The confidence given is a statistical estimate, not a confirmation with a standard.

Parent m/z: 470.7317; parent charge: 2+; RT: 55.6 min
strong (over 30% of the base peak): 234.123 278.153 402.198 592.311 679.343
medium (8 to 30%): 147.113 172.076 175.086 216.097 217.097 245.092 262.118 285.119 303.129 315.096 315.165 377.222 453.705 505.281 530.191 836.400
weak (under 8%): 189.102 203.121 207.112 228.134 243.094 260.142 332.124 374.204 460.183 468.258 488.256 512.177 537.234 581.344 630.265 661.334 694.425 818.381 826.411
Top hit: NFSSQVMK
ID confidence: 0.99
Not ruled out: none in contention
Molecular formula: C40H65N11O13S | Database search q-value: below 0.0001 | Protein: Small ribosomal subunit protein bS20 (rpsT, Q6MMZ9) | Protein positions: 53-60
Ion assignments:
147.113 y1
278.153 y2
377.222 y3
505.281 y4
592.311 y5
679.343 y6
826.411 y7
262.118 b2
260.142 y2-H2O
488.256 y4-NH3
661.334 y6-H2O
245.092 b2-NH3
332.124 b3-NH3
234.123 a2
216.097 SQ internal
228.134 QV internal
285.119 SSQ-H2O internal
303.129 SSQ internal
315.165 SQV internal
402.198 SSQV internal

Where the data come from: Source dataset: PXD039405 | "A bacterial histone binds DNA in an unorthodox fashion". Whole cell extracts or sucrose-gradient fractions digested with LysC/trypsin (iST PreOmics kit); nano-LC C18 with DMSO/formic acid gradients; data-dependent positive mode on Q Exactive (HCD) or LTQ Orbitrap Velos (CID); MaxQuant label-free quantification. Conditions of this sample: organism: Bdellovibrio bacteriovorus; material: cells; extract: whole cell extract; method: Q Exactive, HCD, 120 min gradient. Proteins were cut into peptides with trypsin. Fragmentation mode: HCD.